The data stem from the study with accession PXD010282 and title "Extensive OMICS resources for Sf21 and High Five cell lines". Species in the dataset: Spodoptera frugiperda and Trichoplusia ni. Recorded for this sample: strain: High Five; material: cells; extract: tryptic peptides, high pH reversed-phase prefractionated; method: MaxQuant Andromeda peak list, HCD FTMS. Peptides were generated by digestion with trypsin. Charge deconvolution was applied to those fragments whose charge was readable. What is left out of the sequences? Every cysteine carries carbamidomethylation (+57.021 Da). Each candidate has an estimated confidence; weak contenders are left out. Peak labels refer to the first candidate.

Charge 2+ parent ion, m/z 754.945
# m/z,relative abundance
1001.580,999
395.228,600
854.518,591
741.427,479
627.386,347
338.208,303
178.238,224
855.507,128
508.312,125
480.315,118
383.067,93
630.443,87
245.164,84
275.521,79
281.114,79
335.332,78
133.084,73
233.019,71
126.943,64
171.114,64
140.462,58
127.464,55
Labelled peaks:
y5	627.386
y6	741.427
y7	854.518
y8	1001.580
b3	338.208
b4	395.228
b5	508.312
internal LG	171.114
ID: [-17.0265]-QLLGLFINPEIIR
ID confidence: 99%
Could also be: none
Modified residues: cyclisation to pyroglutamate on the N-terminus | Theoretical neutral mass: 1507.8763 Da | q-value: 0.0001 | Observed mass: 1507.875 Da